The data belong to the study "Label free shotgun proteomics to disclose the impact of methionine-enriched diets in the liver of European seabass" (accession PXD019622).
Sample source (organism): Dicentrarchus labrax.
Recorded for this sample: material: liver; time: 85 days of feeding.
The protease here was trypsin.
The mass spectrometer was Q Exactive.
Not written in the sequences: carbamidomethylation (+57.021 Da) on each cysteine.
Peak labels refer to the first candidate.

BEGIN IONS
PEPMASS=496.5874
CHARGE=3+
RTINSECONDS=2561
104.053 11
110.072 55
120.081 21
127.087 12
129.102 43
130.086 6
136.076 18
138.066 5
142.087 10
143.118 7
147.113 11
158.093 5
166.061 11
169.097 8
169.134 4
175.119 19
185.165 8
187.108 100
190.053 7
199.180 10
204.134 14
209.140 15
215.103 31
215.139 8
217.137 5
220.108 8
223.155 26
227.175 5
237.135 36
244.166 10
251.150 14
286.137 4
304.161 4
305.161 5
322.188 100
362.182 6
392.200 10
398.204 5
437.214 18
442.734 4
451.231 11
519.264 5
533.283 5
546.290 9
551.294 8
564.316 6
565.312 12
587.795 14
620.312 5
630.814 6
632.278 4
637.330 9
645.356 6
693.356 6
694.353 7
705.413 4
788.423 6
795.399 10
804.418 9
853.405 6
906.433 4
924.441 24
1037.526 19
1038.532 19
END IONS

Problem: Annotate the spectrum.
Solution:
mz,ion
175.119,y1
322.188,y2
437.214,y3
565.312,y4
694.353,y5
795.399,y6
398.204,y6^2
924.441,y7
1037.526,y8
519.264,y8^2
587.795,y9^2
392.200,y9^3
637.330,y10^2
215.103,b2
451.231,b4
564.316,b5
693.356,b6
158.093,y1-NH3
305.161,y2-NH3
906.433,y7-H2O
187.108,a2
209.140,VH-CO internal
223.155,HI-CO internal
237.135,VH internal
251.150,HI internal
110.072,Imm-H
120.081,Imm-F
1038.532,y8 M+1

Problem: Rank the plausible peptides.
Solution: DVVHIETEKDFR - secure